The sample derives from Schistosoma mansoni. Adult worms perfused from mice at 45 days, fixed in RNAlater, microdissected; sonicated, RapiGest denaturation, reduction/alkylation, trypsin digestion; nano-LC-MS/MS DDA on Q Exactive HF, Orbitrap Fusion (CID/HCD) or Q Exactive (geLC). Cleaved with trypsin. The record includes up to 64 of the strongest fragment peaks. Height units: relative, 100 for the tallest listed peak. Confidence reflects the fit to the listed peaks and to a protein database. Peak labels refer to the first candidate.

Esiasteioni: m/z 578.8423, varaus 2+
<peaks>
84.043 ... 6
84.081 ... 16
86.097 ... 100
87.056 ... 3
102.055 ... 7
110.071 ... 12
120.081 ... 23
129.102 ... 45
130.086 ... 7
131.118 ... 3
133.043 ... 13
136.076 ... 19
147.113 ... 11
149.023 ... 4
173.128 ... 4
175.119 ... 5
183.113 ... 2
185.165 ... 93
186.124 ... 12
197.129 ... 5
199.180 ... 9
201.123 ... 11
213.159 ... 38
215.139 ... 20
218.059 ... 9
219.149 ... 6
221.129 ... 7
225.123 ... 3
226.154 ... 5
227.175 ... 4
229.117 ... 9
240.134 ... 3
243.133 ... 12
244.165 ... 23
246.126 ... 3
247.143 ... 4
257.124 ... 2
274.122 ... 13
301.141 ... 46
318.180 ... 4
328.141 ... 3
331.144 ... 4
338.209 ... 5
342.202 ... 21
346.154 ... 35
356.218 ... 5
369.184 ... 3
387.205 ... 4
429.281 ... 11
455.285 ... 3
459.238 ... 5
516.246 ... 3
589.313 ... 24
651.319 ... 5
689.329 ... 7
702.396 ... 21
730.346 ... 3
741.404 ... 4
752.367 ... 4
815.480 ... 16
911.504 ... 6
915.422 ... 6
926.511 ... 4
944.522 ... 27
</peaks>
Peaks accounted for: 84.043 = imm E-H2O | 84.081 = imm K-NH3 | 86.097 = imm L/I | 102.055 = imm E | 129.102 = y1-H2O | 130.086 = y1-NH3 | 133.043 = imm C(cam) | 147.113 = y1 | 185.165 = a2 | 186.124 = GK internal | 199.180 = LL-CO internal | 201.123 = VE-CO internal | 213.159 = b2 | 215.139 = EL-CO internal | 218.059 = C[+57.0215]G internal | 225.123 = EL-H2O internal | 226.154 = y2-H2O | 227.175 = LL internal | 229.117 = VE internal | 243.133 = EL internal | 244.165 = y2 | 246.126 = LC[+57.0215]-CO internal | 274.122 = LC[+57.0215] internal | 331.144 = LC[+57.0215]G internal | 338.209 = ELL-H2O internal | 342.202 = b3 | 346.154 = C[+57.0215]GK internal | 356.218 = ELL internal | 387.205 = LLC[+57.0215] internal | 429.281 = y4 | 455.285 = b4 | 459.238 = LC[+57.0215]GK internal | 516.246 = ELLC[+57.0215] internal | 589.313 = y5 | 702.396 = y6 | 815.480 = y7 | 926.511 = y8-H2O | 944.522 = y8
Interpretation: LVELLC[+57.0215]GKPK [secure]
Modifications: carbamidomethylation on C6
Elemental formula: C52H93N13O14S
Monoisotopic mass: 1155.6686 Da
Matched intensity: 77%
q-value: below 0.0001
From protein: Family C56 non-peptidase homologue (C56 family) (G4VDR4)
Location: 163-172
Protein's organism: Schistosoma mansoni
Precursor neutral mass: 1155.670 Da
Residues whose order the peaks leave open: L1-V2, G7-K8